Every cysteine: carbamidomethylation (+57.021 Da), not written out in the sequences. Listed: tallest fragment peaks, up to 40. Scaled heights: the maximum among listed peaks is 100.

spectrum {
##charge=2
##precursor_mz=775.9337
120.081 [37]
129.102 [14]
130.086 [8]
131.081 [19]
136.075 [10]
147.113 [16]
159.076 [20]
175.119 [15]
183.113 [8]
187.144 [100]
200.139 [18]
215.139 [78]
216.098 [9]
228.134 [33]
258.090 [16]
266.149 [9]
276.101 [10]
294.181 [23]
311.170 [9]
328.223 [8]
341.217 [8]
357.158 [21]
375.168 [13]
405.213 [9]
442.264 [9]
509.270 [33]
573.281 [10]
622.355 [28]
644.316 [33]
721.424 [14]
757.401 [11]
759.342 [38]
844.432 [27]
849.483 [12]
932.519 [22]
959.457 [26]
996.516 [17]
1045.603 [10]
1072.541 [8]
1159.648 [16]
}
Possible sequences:
- TLINIM(+15.99)QVLSQFK (prob. 99%)
Molecular formula: C70H119N17O20S; Precursor error: -0.6 ppm; Explained intensity: 66%; Bond coverage: 10 of 12; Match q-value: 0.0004; Neutral mass: 1549.853 Da
Identified fragments: 120.08: immonium F, 129.10: y1-H2O, 130.09: y1-NH3, 147.11: y1, 187.14: a2, 200.14: int. IN-CO, 215.14: b2, 216.10: int. SQ, 228.13: int. IN, 276.10: int. M(+15.99)Q, 294.18: y2, 328.22: b3, 341.22: int. LIN, 375.17: int. NIM(+15.99), 405.21: y3-NH3, 442.26: b4, 509.27: y4, 622.36: y5, 721.42: y6, 849.48: y7, 932.52: y8-CH4SO, 996.52: y8, 1045.60: y9-CH4SO, 1159.65: y10-CH4SO

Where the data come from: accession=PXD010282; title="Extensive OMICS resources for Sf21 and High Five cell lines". Species in the dataset: Spodoptera frugiperda and Trichoplusia ni. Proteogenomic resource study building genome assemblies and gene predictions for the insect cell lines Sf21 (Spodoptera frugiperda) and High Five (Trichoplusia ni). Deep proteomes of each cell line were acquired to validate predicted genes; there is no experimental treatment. The sample: strain: Sf21; material: cells; extract: tryptic peptides, high pH reversed-phase prefractionated; method: MaxQuant Andromeda peak list, HCD FTMS. The digesting enzyme was trypsin. Fragment peaks have been charge-reduced to 1+ wherever their charge could be determined.